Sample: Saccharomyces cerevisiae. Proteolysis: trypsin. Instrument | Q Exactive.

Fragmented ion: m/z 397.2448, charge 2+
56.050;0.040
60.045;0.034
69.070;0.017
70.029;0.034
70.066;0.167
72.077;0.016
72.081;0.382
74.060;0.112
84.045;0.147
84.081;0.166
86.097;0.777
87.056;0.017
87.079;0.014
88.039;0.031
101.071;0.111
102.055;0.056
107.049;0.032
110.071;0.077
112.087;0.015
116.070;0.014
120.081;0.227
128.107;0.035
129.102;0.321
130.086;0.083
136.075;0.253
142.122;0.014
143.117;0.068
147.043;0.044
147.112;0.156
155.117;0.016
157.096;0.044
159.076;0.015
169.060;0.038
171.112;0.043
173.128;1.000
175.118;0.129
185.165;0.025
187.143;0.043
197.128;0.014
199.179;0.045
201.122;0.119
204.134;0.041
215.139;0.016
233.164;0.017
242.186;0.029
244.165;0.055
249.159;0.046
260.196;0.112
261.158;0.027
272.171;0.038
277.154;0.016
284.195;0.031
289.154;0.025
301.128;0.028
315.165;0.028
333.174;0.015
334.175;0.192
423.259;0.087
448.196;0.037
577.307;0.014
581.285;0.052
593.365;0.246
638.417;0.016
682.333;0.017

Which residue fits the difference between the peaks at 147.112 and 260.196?
Measured gap 113.084 versus residue mass 113.084: a match to leucine or isoleucine (L/I).

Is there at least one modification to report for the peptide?
No, none.

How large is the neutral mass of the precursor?
792.475 Da, which is the difference m/z − 1.00728 multiplied by 2.

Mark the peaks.
147.112,y1 +K
260.196,y2 +L
423.259,y3 +Y
593.365,y5 +GI
201.122,b2 +TV
129.102,y1-H2O
130.086,y1-NH3
242.186,y2-H2O
74.060,a1
173.128,a2
143.117,internal GI-CO
157.096,internal VG
171.112,internal GI
249.159,internal IY-CO
277.154,internal IY
334.175,internal GIY
72.081,imm V
84.081,imm K-NH3
86.097,imm L/I
136.075,imm Y

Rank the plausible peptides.
TVGIYLK 95%